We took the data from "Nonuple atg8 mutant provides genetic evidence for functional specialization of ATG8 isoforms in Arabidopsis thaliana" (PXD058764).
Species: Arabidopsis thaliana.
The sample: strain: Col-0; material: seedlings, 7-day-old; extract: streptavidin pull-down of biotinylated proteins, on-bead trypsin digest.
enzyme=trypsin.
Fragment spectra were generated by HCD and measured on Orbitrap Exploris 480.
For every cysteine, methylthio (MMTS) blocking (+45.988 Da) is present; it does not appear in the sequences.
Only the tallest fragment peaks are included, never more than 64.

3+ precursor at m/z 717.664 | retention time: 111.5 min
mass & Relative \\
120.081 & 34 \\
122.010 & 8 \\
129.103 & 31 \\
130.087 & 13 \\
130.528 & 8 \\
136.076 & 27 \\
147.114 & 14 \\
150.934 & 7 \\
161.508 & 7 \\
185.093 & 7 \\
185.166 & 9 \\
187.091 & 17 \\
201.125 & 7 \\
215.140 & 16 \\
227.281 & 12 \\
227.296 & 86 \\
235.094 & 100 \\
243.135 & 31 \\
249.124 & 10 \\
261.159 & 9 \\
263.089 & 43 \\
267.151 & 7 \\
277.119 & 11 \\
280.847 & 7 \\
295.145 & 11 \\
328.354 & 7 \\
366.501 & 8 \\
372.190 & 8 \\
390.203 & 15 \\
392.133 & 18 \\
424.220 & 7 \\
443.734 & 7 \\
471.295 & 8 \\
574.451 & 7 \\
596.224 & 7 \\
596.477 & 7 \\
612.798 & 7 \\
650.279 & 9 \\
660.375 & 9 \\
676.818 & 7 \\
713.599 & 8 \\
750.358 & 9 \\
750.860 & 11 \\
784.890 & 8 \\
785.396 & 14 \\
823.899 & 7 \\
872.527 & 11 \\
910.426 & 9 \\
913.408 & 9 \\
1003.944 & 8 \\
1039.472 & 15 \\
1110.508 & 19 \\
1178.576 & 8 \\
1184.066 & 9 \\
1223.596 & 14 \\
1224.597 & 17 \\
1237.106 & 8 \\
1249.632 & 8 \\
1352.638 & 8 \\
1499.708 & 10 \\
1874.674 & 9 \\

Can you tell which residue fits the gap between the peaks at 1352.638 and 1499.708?
The two peaks differ by 147.070; this matches phenylalanine (F), residue mass 147.068.

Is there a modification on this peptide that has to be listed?
The answer is no.

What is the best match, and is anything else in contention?
CLELFFEIAENKEDYNK
How sure: 99%
Other contenders: none close

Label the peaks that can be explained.
235.094: a2 | 263.089: b2 | 120.081: immonium F | 243.135: int(LE) | 129.103: y1-H2O | 136.076: immonium Y | 1110.508: y9 | 392.133: b3 | 1224.597: y10 13C | 215.140: int(LE-CO) | 1039.472: y8 | 390.203: int(ELF) | 147.114: y1 | 1223.596: y10 | 130.087: y1-NH3 | 277.119: int(FE) | 750.860: y12++ 13C | 295.145: int(FF) | 1499.708: y12 | 249.124: int(FE-CO) | 650.279: y5-H2O | 910.426: y7 | 750.358: y12++ | 261.159: y2 | 122.010: a1 | 1352.638: y11 | 372.190: int(ENK) | 823.899: y13++ | 424.220: y3 | 267.151: int(FF-CO) | 676.818: y11++